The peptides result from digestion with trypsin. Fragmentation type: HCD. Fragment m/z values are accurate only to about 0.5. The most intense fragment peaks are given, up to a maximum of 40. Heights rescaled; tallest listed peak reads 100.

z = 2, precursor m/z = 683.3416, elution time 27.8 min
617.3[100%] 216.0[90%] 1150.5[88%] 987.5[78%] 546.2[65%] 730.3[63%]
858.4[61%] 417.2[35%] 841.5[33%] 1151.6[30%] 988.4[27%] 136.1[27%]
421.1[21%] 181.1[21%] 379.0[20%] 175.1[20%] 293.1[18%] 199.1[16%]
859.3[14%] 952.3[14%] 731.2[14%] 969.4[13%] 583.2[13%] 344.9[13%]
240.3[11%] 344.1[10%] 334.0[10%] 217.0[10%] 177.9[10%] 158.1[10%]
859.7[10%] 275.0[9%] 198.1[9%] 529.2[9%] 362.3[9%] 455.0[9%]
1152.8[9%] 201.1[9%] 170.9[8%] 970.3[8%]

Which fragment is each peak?
175.1 = y1 +R, 417.2 = y3 +KN, 546.2 = y4 +E, 617.3 = y5 +A, 730.3 = y6 +L, 858.4 = y7 +Q, 987.5 = y8 +E, 1150.5 = y9 +Y, 216.0 = b2 +SQ, 379.0 = b3 +Y, 158.1 = y1-17, 529.2 = y4-17, 969.4 = y8-18, 198.1 = b2-18, 199.1 = b2-17, 136.1 = imm. Y, 731.2 = y6 M+1, 859.3 = y7 M+1, 970.3 = y8-18 M+1, 988.4 = y8 M+1, 1151.6 = y9 M+1

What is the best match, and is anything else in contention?
SQYEQLAEKNR (99%)